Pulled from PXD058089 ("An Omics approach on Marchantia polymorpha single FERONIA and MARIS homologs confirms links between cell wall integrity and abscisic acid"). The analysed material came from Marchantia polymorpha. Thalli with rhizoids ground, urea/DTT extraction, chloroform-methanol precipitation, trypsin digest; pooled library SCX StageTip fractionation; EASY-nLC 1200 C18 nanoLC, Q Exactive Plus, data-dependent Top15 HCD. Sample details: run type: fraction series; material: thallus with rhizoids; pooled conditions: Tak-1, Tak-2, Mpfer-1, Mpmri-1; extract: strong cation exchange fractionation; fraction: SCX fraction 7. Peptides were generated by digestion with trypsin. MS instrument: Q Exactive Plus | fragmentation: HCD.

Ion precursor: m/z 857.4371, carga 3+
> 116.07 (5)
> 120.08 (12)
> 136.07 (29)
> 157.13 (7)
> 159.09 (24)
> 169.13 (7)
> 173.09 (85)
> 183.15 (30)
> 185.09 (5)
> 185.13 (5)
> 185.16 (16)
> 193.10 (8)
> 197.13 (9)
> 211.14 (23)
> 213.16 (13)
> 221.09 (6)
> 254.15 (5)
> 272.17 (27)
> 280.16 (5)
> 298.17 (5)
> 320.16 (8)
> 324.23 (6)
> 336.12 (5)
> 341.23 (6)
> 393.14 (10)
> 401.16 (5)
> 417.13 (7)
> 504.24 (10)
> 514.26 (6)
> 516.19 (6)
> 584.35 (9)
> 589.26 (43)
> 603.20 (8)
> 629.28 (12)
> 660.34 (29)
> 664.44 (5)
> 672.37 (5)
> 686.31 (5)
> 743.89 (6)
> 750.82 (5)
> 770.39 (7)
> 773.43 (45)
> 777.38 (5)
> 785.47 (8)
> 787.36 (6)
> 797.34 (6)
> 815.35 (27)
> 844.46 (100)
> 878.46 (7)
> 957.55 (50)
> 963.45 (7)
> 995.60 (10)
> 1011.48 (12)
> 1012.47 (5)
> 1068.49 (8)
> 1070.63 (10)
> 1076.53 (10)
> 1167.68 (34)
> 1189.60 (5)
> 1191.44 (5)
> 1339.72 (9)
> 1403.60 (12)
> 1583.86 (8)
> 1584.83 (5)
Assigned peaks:
ion	m/z
y2 +PG	173.09
y3 +F	320.16
y5 +PS	504.24
y6 +R	660.34
y7 +I	773.43
y8 +A	844.46
y9 +I	957.55
y10 +L	1070.63
y11 +P	1167.68
y11(2+)	584.35
y13 +GD	1339.72
y17(2+)	878.46
b2 +VL	213.16
b4 +WD	514.26
b6 +DG	686.31
b7 +E	815.35
b9 +PV	1011.48
b10 +G	1068.49
b13 +YGD	1403.60
b7-H2O	797.34
a2	185.16
IA-CO internal	157.13
PV-CO internal	169.13
PL-CO internal	183.15
PS internal	185.09
IA internal	185.13
GY-CO internal	193.10
PV internal	197.13
PL internal	211.14
GY internal	221.09
PVG internal	254.15
PLI internal	324.23
YGD internal	336.12
AIR internal	341.23
GYGD internal	393.14
PVGYGD internal	589.26
PLIAIR internal	664.44
imm(F)	120.08
imm(Y)	136.07
imm(W)	159.09
Ranked matches:
1. VLWDDGEPVGYGDPLIAIRPSFPG (0.99)
Modifications: none; Calculated monoisotopic mass: 2569.2853 Da; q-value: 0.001; Organism: Marchantia polymorpha; Neutral mass: 2569.289 Da